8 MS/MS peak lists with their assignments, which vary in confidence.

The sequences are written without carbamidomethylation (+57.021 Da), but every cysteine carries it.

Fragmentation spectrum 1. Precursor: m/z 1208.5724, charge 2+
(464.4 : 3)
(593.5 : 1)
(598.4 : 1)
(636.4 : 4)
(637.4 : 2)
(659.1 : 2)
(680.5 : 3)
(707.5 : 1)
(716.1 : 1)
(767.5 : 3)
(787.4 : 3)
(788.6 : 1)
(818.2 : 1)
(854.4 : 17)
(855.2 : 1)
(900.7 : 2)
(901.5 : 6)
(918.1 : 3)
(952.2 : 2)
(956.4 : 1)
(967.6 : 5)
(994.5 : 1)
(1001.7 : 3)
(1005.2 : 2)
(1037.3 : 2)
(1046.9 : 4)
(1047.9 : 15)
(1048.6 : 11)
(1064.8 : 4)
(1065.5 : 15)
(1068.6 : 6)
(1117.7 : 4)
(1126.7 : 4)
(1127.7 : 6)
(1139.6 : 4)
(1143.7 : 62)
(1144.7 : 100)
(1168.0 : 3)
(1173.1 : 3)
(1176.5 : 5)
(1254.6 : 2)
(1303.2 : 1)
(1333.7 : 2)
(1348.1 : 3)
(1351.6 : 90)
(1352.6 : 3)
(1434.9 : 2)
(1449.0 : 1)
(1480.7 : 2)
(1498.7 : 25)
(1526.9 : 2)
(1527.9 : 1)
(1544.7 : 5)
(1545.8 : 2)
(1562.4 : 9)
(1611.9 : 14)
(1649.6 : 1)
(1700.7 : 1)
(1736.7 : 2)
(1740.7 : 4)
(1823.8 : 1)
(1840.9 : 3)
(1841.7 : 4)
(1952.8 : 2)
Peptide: ILYANTQ[Deamidated]LM[Oxidation]PDATISSSETGMR
Certainty: low, 55%
Alternative assignments: ILYAN[Deamidated]TQLM[Oxidation]PDATISSSETGMR (low, 40%)
Measured neutral mass: 2415.130 Da
Assignments for the leading candidate: y4+ (464.4), y6+ (680.5), y7+ (767.5), b7-H2O+ (787.4), y8+ (854.4), y8+ iso1 (855.2), b8-NH3+ (901.5), y9+ (967.6), b9+ (1065.5), y10+ (1068.6), y11+ (1139.6), b10-H2O+ (1144.7), y12+ (1254.6), y13+ (1351.6), y13+ iso1 (1352.6), y14-H2O+ (1480.7), y14+ (1498.7), b14-H2O+ (1544.7), y15+ (1611.9), b16+ (1736.7), y16+ (1740.7)

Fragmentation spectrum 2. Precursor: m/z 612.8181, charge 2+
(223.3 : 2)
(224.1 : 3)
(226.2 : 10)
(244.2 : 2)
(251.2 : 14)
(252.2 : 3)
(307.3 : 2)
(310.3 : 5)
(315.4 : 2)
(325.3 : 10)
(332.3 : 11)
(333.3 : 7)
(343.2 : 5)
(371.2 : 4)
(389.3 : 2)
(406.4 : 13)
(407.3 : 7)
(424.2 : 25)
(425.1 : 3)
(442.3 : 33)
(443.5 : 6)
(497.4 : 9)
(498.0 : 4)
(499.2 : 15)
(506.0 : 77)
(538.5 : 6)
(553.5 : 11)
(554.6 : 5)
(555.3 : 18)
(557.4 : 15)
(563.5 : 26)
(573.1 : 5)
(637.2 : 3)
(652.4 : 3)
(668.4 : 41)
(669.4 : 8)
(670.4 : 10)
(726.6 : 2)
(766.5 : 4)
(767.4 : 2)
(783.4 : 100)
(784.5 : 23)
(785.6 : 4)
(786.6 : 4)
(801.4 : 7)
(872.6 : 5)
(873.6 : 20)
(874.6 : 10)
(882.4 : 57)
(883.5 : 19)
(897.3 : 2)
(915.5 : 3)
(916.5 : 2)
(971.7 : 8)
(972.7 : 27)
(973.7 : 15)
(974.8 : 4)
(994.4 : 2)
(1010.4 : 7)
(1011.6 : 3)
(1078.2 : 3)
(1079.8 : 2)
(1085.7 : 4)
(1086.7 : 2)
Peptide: VDKVN[Deamidated]IMNYK
Certainty: very high, 99%
Measured neutral mass: 1223.622 Da
Assignments: y2+ (310.3), b3-H2O+ (325.3), b3+ (343.2), y3-H2O+ (406.4), y3+ (424.2), y3+ iso1 (425.1), b4+ (442.3), b4+ iso1 (443.5), y8++ (506.0), y4+ (555.3), b5+ (557.4), y9++ (563.5), b6-H2O+ (652.4), y5+ (668.4), y5+ iso1 (669.4), b6+ (670.4), y6+ (783.4), y6+ iso1 (784.5), b7+ (801.4), y7+ (882.4), y7+ iso1 (883.5), b8+ (915.5), b8+ iso1 (916.5)

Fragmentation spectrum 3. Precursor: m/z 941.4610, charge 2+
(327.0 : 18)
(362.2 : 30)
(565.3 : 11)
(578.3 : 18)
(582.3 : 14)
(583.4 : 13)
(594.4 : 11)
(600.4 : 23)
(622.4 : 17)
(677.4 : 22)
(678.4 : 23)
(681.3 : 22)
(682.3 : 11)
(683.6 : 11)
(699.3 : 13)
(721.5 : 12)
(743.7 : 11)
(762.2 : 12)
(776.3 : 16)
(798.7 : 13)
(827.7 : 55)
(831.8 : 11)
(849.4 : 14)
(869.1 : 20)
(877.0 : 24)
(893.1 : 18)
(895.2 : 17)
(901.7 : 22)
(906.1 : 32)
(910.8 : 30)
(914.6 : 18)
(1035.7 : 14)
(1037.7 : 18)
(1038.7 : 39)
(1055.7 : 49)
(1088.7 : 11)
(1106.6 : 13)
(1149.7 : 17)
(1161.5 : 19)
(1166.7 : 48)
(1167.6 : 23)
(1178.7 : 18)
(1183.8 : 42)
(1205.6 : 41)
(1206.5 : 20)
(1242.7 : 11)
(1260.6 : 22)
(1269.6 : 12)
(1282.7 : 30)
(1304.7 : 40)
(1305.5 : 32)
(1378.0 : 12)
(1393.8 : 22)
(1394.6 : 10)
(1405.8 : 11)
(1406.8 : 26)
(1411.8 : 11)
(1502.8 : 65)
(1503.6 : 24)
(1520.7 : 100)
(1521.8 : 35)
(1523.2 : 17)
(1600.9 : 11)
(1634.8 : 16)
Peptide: EVNQEVQSGLVVTDNTK with a sodium ion in place of a proton (+21.982 Da); the site is not settled
Certainty: high, 90%
Measured neutral mass: 1880.907 Da
Assignments: y3+ (362.2), y5+ (578.3), a5+ (594.4), y6+ (677.4), b6+ (721.5), y7+ (776.3), y15++ (827.7), b7+ (849.4), y16++ (877.0), b10+ (1106.6), y11+ (1161.5), b11+ (1205.6), b11+ iso1 (1206.5), y12-H2O+ (1242.7), y12+ (1260.6), b12+ (1304.7), b12+ iso1 (1305.5), b13+ (1405.8), y13+ (1411.8), b14-H2O+ (1502.8), b14-H2O+ iso1 (1503.6), b14+ (1520.7), b14+ iso1 (1521.8), b15+ (1634.8)

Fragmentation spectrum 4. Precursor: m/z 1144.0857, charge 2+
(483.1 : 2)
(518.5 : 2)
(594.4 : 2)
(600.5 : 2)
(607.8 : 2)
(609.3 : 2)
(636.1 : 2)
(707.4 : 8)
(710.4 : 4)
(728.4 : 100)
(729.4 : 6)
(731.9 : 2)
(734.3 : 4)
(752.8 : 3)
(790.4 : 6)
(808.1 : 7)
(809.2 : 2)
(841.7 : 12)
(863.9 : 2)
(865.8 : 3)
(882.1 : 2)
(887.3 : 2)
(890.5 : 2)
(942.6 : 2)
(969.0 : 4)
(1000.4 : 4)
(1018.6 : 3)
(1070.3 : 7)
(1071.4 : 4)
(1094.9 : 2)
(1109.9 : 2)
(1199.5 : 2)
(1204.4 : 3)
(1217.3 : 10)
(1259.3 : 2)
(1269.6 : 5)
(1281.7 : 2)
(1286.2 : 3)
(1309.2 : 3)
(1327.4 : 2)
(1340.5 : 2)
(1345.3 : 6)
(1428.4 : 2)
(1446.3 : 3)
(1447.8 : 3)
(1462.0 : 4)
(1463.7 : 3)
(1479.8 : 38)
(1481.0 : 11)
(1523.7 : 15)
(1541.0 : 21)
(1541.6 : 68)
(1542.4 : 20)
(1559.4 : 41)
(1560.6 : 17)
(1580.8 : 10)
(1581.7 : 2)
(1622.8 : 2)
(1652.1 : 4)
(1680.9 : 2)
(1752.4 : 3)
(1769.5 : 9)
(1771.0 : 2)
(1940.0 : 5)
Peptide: [Delta:H(2)C(2)]-M[Oxidation]GFEEATPIQAQTIPLGLSNK
Certainty: high, 85%
Measured neutral mass: 2286.157 Da
Assignments: b5+ (636.1), y7-H2O+ (710.4), y7+ (728.4), y7+ iso1 (729.4), b7+ (808.1), b7+ iso1 (809.2), y8+ (841.7), b9-H2O+ (1000.4), b9+ (1018.6), y10+ (1070.3), y10+ iso1 (1071.4), b11-H2O+ (1199.5), b11+ (1217.3), y12+ (1269.6), b12-H2O+ (1327.4), b12+ (1345.3), b13-H2O+ (1428.4), b13+ (1446.3), y14+ (1479.8), y14+ iso1 (1481.0), b14-H2O+ (1541.6), b14-H2O+ iso1 (1542.4), b14+ (1559.4), y15+ (1580.8), y15+ iso1 (1581.7), b16+ (1769.5), b18+ (1940.0)

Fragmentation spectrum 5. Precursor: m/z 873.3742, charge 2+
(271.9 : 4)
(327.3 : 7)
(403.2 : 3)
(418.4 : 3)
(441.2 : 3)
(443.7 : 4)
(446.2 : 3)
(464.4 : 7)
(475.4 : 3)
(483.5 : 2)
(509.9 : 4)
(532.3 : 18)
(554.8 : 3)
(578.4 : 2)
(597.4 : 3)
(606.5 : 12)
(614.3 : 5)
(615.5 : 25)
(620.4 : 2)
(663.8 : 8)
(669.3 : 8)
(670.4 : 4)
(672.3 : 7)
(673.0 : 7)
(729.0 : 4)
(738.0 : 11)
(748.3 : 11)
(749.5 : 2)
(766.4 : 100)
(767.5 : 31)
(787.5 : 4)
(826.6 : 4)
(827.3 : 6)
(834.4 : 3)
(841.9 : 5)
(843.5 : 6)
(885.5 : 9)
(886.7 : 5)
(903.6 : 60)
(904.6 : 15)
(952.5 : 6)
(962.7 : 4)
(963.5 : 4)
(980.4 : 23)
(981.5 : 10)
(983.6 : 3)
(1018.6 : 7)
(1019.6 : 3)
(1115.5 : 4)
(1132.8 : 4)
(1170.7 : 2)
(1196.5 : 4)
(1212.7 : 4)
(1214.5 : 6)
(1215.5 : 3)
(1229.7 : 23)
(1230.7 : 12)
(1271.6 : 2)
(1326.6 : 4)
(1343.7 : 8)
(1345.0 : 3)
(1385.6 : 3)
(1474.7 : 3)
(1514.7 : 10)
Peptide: [Formyl]-GSVMNPNDHPHGGGEGR
Certainty: high, 85%
Measured neutral mass: 1744.734 Da
Assignments: b4+ (403.2), y4+ (418.4), y5+ (475.4), y10++ (509.9), y6+ (532.3), b6-NH3+ (597.4), y12-H2O++ (606.5), b6+ (614.3), y12++ (615.5), y7+ (669.3), y7+ iso1 (670.4), y14++ (738.0), y8-H2O+ (748.3), y8+ (766.4), y8+ iso1 (767.5), y15++ (787.5), b8+ (843.5), y9-H2O+ (885.5), y9-H2O+ iso1 (886.7), y9+ (903.6), y9+ iso1 (904.6), a9+ (952.5), b9+ (980.4), b9+ iso1 (981.5), y10+ (1018.6), y10+ iso1 (1019.6), y11-NH3+ (1115.5), b11-H2O+ (1196.5), y12-NH3+ (1212.7), b11+ (1214.5), b11+ iso1 (1215.5), y12+ (1229.7), y12+ iso1 (1230.7), b12+ (1271.6), y13-NH3+ (1326.6), y13+ (1343.7), b14+ (1385.6), y14+ (1474.7), b15+ (1514.7)

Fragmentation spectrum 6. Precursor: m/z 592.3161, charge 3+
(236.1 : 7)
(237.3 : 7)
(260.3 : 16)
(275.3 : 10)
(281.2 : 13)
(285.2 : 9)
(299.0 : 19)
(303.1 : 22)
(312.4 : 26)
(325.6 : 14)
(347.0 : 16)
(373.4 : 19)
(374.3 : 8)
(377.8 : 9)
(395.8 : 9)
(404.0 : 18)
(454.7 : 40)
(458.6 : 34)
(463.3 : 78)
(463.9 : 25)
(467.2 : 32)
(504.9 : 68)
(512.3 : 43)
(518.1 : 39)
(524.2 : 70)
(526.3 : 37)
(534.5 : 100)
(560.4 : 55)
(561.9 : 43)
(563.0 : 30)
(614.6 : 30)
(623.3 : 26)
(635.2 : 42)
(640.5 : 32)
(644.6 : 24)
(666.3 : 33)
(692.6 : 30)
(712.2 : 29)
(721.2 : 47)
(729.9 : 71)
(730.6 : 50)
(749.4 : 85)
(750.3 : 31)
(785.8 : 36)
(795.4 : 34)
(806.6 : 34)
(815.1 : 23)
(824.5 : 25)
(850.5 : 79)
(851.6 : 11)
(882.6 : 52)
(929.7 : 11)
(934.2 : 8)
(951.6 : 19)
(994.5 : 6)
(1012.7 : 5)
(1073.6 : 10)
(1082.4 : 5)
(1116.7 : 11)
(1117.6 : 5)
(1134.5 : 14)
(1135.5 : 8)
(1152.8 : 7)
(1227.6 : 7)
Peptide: [Acetyl]-KQPVQSNTTNFDILK
Certainty: high, 85%
Measured neutral mass: 1773.926 Da
Assignments: y2+ (260.3), b2-H2O+ (281.2), b2+ (299.0), b5++ (312.4), y3+ (373.4), b7-H2O++ (404.0), b8++ (463.3), b5+ (623.3), y5+ (635.2), b11++ (644.6), y6+ (749.4), y6+ iso1 (750.3), b14++ (815.1), b7+ (824.5), y7+ (850.5), y7+ iso1 (851.6), y8+ (951.6), y10+ (1152.8)

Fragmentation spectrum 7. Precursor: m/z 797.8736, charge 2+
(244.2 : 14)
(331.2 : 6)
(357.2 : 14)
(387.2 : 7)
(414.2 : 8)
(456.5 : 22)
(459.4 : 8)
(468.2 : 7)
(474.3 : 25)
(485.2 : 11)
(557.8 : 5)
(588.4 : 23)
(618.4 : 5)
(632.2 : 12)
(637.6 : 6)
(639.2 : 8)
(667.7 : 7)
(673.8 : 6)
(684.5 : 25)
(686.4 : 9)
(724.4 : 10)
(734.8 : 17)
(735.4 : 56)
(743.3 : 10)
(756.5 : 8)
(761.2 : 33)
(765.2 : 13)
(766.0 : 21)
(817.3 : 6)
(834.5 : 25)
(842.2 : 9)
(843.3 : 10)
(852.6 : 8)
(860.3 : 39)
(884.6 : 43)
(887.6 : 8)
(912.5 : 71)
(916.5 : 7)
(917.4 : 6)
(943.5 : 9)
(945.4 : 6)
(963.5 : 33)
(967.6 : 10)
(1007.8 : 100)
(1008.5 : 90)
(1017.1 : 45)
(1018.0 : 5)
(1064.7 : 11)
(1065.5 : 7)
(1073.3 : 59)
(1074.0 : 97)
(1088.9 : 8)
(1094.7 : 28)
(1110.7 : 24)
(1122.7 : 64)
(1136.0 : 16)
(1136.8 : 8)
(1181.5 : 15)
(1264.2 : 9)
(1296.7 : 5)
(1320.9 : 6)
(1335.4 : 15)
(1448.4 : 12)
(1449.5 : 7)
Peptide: [Delta:H(2)C(2)]-TGNDAM[Oxidation]EVFEQALK
Certainty: high, 85%
Measured neutral mass: 1593.733 Da
Assignments: y3+ (331.2), b4+ (414.2), y4+ (459.4), b5-NH3+ (468.2), b5+ (485.2), y5+ (588.4), b6+ (632.2), y13++ (734.8), y6+ (735.4), b7-H2O+ (743.3), b7+ (761.2), y7+ (834.5), b8-H2O+ (842.2), b8-NH3+ (843.3), b8+ (860.3), y8-H2O+ (945.4), y8+ (963.5), y9+ (1110.7), y10+ (1181.5), y11+ (1296.7), b12+ (1335.4)

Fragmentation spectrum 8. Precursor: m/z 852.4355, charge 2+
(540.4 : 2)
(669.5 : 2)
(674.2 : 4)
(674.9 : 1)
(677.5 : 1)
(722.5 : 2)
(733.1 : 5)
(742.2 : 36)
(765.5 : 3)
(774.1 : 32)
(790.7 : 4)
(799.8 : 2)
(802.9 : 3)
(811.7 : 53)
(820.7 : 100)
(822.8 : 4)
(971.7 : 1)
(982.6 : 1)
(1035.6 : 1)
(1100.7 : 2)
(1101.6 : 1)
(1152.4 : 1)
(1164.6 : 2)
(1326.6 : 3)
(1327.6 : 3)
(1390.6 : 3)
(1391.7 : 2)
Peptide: [Acetyl]-DRPEETVISTVM[Oxidation]LR
Certainty: low, 40%
Measured neutral mass: 1702.856 Da
Assignments: b4+ (540.4), y6+ (722.5), y13++ (774.1), b8+ (982.6), y12+ (1390.6), y12+ iso1 (1391.7)

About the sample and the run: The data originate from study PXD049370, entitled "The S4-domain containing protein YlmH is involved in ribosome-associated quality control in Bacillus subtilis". The sample under study is from Bacillus subtilis subsp. subtilis str. 168. Proteolysis: trypsin. Spectra from Q Exactive Plus. Fragment masses are of low resolution, good to about 0.5 m/z.